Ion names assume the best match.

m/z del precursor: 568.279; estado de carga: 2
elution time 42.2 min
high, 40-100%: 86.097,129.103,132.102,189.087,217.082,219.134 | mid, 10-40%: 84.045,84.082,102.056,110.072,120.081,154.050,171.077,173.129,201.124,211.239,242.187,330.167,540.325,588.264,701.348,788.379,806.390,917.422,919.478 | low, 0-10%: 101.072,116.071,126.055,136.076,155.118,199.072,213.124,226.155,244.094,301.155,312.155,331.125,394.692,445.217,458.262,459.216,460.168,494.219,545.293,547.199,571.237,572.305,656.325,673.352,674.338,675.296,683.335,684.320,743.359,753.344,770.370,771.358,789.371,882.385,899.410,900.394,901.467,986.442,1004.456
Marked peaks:
132.10: y1
219.13: y2
806.39: y7
919.48: y8
217.08: b2
330.17: b3
458.26: b4
545.29: b5
674.34: b6
788.38: b7
394.69: b7²⁺
917.42: b8
459.22: b8²⁺
1004.46: b9
201.12: y2-H2O
789.37: y7-NH3
901.47: y8-H2O
199.07: b2-H2O
312.16: b3-H2O
656.33: b6-H2O
770.37: b7-H2O
771.36: b7-NH3
899.41: b8-H2O
900.39: b8-NH3
986.44: b9-H2O
494.22: b9-NH3²⁺
189.09: a2
242.19: internal LK
244.09: internal EN
331.13: internal SEN
460.17: internal SENE
84.05: immonium E-H2O
84.08: immonium K-NH3
86.10: immonium L/I
102.06: immonium E
Suggested sequence: SELKSENESL
How sure: 99%
Chemical formula: C46H78N12O21
Calculated mass: 1134.5404 Da
Share of listed intensity explained: 70%
Backbone bonds with an ion: 8 of 9
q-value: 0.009
Protein: Heat shock factor protein 2 (HSF2, Q03933)
Protein positions: 148-157
Species: Homo sapiens
Measured neutral mass: 1134.543 Da

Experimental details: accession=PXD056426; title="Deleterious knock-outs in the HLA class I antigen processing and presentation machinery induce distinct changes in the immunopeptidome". The sample was taken from Homo sapiens. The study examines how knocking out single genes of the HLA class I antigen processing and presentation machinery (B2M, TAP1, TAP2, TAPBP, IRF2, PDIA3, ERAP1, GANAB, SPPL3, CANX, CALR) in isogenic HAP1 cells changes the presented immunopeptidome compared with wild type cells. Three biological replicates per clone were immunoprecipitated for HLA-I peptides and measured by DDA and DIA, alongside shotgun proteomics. Recorded for this sample: strain: HAP1; material: cultured cells; extract: HLA class I immunopeptides (W6/32 immunoprecipitation). The analysis was done without digesting the sample with a protease. Mass spectrometer: Q Exactive HF. Fragmentation method: HCD.